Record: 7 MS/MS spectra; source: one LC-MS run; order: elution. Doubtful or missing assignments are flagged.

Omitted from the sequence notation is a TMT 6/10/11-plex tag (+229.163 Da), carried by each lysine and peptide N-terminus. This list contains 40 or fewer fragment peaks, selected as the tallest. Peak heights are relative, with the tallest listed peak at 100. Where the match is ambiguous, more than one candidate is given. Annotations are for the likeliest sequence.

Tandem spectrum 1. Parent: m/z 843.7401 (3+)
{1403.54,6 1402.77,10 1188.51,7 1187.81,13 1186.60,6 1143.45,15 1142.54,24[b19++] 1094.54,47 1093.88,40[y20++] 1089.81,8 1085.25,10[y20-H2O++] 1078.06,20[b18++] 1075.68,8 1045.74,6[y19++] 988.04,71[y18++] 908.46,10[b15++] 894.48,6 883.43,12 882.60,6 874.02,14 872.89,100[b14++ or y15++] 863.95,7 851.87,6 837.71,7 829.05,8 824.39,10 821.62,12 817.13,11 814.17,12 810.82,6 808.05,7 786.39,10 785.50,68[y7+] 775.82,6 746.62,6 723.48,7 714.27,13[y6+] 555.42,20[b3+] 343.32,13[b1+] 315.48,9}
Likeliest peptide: LPDGSSFTNQFPSDAPLEEAR + a sodium ion in place of a proton (+21.982 Da) (site open)
Probability: 0.40

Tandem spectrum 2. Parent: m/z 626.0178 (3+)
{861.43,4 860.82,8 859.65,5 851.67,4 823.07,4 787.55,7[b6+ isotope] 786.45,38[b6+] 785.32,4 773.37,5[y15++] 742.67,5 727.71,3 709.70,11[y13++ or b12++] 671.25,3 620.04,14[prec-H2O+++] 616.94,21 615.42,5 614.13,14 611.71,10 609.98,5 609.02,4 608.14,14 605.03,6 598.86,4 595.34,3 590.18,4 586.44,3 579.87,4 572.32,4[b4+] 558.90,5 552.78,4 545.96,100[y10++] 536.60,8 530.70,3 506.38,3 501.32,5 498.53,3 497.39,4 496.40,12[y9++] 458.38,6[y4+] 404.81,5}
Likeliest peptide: TGAIVDVPVGEELLGR and a sodium ion in place of a proton (+21.982 Da), position not fixed by the fragments
Probability: 0.90

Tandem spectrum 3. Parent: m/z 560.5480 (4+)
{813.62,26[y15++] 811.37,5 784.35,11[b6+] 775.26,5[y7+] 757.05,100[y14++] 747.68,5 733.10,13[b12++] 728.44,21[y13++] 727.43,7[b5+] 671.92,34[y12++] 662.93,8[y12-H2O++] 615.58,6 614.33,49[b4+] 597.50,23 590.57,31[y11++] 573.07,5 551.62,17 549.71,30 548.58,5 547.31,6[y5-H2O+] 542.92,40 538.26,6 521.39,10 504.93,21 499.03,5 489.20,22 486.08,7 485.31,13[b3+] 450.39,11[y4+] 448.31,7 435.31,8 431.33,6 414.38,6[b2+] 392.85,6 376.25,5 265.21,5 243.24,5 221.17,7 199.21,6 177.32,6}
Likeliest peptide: AIAELGIYPAVDPLDSTSR + a sodium ion in place of a proton (+21.982 Da) (site open)
Probability: 0.90

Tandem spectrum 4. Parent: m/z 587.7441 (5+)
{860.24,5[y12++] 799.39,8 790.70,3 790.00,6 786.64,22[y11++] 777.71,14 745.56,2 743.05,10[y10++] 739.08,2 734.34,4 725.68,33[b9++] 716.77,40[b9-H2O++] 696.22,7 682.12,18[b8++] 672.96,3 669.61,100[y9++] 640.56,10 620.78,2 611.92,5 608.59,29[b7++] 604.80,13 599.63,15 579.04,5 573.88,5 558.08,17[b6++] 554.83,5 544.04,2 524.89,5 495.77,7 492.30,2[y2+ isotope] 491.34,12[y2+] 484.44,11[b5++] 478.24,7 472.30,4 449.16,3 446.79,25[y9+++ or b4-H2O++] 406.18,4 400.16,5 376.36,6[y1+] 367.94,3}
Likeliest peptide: KLPLGFTFSFPVRHEDIDK at M+1
Probability: 0.99
Matched intensity: 69%

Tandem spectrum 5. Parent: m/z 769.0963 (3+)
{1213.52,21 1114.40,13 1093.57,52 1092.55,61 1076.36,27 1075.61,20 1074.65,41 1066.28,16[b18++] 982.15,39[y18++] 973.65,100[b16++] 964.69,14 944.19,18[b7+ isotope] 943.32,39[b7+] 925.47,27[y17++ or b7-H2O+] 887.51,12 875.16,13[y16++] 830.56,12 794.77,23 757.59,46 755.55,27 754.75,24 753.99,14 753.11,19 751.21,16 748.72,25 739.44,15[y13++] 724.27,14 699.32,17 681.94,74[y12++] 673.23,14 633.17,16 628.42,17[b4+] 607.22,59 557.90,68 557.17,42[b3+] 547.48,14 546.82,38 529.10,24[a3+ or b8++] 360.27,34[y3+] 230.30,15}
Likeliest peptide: ILTATVDNANVLLQIDNAR + a sodium ion in place of a proton (+21.982 Da) (site open)
Probability: 0.40

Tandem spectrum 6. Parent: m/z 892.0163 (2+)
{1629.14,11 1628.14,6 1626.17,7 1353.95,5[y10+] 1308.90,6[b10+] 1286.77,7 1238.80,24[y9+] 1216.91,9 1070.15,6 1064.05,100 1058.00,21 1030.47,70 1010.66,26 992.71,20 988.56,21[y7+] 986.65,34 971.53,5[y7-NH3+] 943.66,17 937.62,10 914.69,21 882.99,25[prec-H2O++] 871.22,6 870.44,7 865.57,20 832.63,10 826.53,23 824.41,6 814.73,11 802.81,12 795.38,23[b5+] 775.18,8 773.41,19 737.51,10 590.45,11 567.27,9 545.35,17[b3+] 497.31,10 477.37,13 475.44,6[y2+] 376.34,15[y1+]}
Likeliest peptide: SLDLDSIIAEVK plus a sodium ion in place of a proton (+21.982 Da), site not determined
Probability: 0.40

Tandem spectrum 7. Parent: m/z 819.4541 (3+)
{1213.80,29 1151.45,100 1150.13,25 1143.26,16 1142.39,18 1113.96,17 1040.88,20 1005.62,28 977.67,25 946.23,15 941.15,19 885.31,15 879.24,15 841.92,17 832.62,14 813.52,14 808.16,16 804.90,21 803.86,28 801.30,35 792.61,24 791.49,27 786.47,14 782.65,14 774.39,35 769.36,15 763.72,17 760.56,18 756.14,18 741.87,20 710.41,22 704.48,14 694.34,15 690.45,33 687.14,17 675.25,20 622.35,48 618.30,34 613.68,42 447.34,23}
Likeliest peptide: unidentified

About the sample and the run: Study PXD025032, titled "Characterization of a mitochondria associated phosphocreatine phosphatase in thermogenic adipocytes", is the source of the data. Sample organism: Mus musculus. Peptides were produced with trypsin as the protease. MS2 spectra: CID, acquired on Orbitrap Fusion Lumos. Fragments were measured at unit resolution, so match them within 0.5 m/z.